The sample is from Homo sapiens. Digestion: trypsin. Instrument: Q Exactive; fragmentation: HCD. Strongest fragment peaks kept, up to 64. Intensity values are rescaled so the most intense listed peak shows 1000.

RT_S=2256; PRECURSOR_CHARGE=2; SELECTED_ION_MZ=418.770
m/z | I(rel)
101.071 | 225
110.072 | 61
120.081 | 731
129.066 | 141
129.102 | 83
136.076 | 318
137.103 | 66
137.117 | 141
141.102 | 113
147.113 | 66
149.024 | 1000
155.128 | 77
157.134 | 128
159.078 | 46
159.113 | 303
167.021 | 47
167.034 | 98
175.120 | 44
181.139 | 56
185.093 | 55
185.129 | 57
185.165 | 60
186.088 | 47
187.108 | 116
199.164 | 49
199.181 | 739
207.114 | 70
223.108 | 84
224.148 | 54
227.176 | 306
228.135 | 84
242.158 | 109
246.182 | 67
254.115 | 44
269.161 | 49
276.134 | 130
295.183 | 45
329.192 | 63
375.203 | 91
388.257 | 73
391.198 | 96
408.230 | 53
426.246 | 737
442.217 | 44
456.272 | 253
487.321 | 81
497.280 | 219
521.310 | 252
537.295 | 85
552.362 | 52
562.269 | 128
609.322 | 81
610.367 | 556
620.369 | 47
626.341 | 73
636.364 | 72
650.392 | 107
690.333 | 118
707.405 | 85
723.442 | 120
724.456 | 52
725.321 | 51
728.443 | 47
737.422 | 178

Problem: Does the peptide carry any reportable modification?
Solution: Yes; a heavy SILAC label on K8.

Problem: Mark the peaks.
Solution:
  137.117 y1-H2O
  155.128 y1
  199.181 a2
  224.148 y2-H2O
  227.176 b2
  242.158 y2
  329.192 y3
  408.230 y4-H2O
  426.246 y4
  497.280 y5
  610.367 y6
  723.442 y7

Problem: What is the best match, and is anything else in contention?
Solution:
1. LLLAPSSK(+8.01): 0.99

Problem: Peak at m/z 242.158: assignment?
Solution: At m/z 242.158 the ion is y2, which denotes the last 2 residues (SK), charge 1+.

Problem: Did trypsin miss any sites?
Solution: No.

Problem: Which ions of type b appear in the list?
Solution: b2.

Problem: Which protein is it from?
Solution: Helicase MOV-10 (MOV10, Q9HCE1), residues 809 to 816.